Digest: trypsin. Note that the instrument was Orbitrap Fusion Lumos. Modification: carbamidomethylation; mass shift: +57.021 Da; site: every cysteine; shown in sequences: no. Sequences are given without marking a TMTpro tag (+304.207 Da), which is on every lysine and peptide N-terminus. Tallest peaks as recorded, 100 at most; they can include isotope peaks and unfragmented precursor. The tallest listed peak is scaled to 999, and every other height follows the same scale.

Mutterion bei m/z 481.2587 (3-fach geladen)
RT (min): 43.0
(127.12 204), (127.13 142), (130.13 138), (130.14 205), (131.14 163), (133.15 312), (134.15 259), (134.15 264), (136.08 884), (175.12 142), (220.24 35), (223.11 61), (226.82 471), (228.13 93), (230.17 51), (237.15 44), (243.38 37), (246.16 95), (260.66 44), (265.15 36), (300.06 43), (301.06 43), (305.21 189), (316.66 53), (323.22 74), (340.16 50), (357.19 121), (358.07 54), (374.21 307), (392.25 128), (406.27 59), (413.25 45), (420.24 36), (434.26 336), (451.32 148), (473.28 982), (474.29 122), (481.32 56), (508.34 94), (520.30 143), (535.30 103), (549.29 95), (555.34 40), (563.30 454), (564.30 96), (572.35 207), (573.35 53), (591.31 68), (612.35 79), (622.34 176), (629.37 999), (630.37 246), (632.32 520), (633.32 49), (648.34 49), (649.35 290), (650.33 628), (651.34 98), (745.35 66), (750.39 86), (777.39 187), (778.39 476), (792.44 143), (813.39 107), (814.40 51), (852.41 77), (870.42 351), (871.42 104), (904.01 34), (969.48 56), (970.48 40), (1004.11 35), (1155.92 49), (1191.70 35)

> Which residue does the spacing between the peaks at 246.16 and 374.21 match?
The spacing comes out at 128.05. That corresponds to glutamine (Q), residue mass 128.06.

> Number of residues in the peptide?
It has 10 residues.

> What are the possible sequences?
1. EESYGVVQAR | high

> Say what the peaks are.
629.37: y6; 473.28: y4; 136.08: imm Y; 650.33: b3; 632.32: b3-H2O; 563.30: b2; 870.42: b5; 434.26: b1; 133.15: tag reporter; 374.21: y3; 134.15: tag reporter; 134.15: tag reporter; 630.37: y6 M+1; 572.35: y5; 130.14: tag reporter; 127.12: tag reporter; 305.21: intact tag; 622.34: a3; 131.14: tag reporter; 792.44: y7; 127.13: tag reporter; 175.12: y1; 130.13: tag reporter; 474.29: y4 M+1; 357.19: y3-NH3; 813.39: b4; 871.42: b5 M+1; 535.30: a2; 651.34: b3 M+1; 564.30: b2 M+1; 246.16: y2; 228.13: internal-VQ; 612.35: y6-NH3; 852.41: b5-H2O; 406.27: a1; 969.48: b6; 573.35: y5 M+1; 814.40: b4 M+1; 633.32: b3-H2O M+1; 237.15: y4^2; 970.48: b6 M+1

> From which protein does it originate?
Uncharacterized protein (Bd0274, Q6MR27), residues 47 to 56.

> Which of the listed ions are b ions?
b1, b2, b3, b4, b5 and b6.